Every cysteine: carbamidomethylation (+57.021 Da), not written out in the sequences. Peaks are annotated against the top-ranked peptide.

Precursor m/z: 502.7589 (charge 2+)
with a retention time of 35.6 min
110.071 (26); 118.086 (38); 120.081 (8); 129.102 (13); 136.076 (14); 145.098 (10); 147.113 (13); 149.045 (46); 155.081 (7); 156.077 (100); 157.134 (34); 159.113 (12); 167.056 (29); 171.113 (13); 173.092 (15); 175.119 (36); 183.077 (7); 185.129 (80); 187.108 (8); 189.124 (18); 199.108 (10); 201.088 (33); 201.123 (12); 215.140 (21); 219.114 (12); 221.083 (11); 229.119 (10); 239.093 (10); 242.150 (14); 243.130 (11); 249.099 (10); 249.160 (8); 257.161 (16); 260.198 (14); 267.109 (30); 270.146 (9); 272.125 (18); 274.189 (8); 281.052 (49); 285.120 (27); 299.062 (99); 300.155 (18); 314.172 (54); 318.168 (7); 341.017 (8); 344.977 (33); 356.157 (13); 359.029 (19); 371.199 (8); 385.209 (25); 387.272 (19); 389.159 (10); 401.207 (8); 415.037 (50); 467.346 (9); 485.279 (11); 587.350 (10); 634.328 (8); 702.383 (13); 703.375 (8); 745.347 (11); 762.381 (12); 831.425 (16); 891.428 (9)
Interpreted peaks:
mz,ion
129.102,y(1)-18
147.113,y(1)
215.140,a(2)
243.130,b(2)
260.198,y(2)
371.199,b(3)
634.328,y(5)
745.347,y(6)-17
762.381,y(6)
891.428,y(7)
Putative peptide: LEQCVDLK
Estimated confidence: about even
Precursor neutral mass: 1003.503 Da

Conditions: The sample was taken from Danio rerio. Conditions of this sample: material: gut; genotype: wild type. The sample was digested using trypsin. Precursors were fragmented using HCD; instrument: Orbitrap Exploris 480.